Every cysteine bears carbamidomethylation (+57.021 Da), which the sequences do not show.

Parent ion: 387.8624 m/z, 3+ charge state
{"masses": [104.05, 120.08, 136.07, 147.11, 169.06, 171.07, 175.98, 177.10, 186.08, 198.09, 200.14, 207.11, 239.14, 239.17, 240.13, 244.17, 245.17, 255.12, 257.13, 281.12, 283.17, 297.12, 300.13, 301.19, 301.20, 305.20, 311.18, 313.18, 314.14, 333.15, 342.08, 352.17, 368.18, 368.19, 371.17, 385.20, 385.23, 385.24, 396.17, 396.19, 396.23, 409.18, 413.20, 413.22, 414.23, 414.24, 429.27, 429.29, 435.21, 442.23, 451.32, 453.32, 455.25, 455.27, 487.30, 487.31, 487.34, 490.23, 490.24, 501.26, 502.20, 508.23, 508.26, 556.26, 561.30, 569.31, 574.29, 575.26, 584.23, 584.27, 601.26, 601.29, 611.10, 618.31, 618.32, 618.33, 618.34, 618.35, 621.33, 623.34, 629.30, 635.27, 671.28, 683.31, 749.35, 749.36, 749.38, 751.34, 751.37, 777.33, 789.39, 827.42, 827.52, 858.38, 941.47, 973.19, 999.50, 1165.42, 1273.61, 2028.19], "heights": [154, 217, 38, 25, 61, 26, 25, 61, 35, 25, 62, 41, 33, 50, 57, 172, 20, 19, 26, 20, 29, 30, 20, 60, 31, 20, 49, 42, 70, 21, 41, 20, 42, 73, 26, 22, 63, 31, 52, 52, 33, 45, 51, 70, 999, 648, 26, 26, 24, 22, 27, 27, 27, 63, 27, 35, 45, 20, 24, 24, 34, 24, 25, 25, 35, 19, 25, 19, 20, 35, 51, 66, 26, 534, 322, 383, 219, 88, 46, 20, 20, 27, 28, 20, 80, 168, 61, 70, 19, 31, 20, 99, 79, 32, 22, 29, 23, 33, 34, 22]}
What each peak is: 147.11 y1, 244.17 y2, 301.19 y3, 414.24 y4, 561.30 y5, 618.32 y6, 749.36 y7, 314.14 b4, 413.22 b5, 601.29 y6-NH3, 169.06 b2-NH3, 297.12 b4-NH3, 396.19 b5-NH3, 104.05 imm(M), 120.08 imm(F)
Best hit: GQAGVMGFP[Oxidation]GPK, 0.95
Mods: oxidation on P9; Molecular formula: C51H80N14O15S; Calculated monoisotopic mass: 1160.5648 Da; Share of listed intensity explained: 30%; Protein's organism: Mus musculus; Precursor neutral mass: 1160.565 Da; Order not shown by the fragments: G1-G4

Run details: The sample comes from Mus musculus. Recorded for this sample: strain: C57BL/6; extract: collagen, NaCl precipitated, trypsin digest. Proteins were subjected to digestion with trypsin. What were the spectra measured on? TripleTOF 6600.